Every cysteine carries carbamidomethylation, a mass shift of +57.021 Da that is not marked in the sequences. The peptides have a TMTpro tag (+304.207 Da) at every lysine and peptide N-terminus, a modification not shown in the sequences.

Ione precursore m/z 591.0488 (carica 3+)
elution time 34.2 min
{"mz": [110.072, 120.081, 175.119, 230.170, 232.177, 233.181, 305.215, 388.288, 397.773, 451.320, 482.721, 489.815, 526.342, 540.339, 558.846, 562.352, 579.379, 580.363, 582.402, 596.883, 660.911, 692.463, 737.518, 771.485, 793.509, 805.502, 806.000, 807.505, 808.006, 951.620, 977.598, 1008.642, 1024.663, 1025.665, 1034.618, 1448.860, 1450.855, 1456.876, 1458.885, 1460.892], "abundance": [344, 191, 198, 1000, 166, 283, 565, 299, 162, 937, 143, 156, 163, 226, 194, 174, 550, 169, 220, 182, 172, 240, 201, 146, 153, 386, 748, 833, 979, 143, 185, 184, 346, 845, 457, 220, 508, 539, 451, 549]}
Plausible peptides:
  KGPSTIQK [0.99]
Molecular formula: C61[13C]21H142N14[15N]6O21
Theoretical neutral mass: 1770.1185 Da
Bond coverage: 6 of 7
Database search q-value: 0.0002
Organism: Homo sapiens
Precursor neutral mass: 1770.125 Da
Fragment ions:
ion	m/z
whole tag	305.215
b_2^2	397.773
y_1	451.320
b_4^2	489.815
b_5^2	540.339
y_2-17	562.352
y_2	579.379
b_6^2	596.883
b_7^2	660.911
y_3	692.463
b_1	737.518
y_4	793.509
y_6	977.598
y_7	1034.618

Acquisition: Digestion of the proteins employed trypsin. The data were collected using HCD fragmentation.